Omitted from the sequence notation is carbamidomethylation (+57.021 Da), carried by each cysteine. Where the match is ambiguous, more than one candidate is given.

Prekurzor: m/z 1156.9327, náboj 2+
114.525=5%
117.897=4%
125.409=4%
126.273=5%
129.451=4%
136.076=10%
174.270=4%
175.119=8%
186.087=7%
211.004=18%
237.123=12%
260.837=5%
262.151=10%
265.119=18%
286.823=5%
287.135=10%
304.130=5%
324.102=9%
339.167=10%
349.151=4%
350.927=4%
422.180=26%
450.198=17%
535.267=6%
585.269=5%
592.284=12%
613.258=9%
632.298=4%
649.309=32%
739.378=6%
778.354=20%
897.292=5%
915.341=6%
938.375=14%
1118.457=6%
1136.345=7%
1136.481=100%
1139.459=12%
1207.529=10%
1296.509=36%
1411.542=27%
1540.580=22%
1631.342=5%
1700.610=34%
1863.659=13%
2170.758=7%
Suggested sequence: YTGQYCEDCPTCEGGICSR
Conf.: 0.90
Theoretical neutral mass: 2311.8602 Da; Precursor error: -4.1 ppm; Intensity explained: 78%; Cleavages seen: 15 of 18; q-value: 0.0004; Source protein: Integrin beta (LOC116295643, A0A6P8I3A9); Protein positions: 611-629
Assignments: 136.076 [immonium Y], 175.119 [y1], 186.087 [GQ internal], 237.123 [a2], 262.151 [y2], 265.119 [b2], 287.135 [TGQ internal], 304.130 [b3-H2O], 324.102 [YC internal], 349.151 [GQY internal], 422.180 [y3], 450.198 [b4], 535.267 [y4], 585.269 [a5], 592.284 [y5], 613.258 [b5], 649.309 [y6], 778.354 [y7], 938.375 [y8], 1118.457 [y10-H2O], 1136.481 [y10], 1296.509 [y11], 1411.542 [y12], 1540.580 [y13], 1700.610 [y14], 1863.659 [y15]

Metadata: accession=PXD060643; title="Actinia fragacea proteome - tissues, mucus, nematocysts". The sample comes from Actinia fragacea. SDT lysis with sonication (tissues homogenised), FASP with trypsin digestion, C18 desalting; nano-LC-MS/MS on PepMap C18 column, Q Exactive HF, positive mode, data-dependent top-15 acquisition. Sample conditions: extract: SDT buffer protein extract, trypsin digest. Protease for the digest: trypsin. The fragmentation method was HCD, and the measurements were made on Q Exactive HF.